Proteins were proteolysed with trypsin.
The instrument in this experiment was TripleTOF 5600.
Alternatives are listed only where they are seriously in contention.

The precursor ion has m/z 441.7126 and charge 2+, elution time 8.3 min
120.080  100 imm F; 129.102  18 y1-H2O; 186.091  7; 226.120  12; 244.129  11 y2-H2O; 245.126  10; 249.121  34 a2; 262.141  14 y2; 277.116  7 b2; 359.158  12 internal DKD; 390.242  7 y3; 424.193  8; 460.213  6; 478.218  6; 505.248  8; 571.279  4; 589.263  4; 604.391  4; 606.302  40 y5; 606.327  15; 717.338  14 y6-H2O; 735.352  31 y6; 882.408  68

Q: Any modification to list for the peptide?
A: The answer is no.

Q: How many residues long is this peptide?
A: 7 amino acid residues.

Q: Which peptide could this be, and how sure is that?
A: FETDKDK
Probability: 98%
Not ruled out: nothing close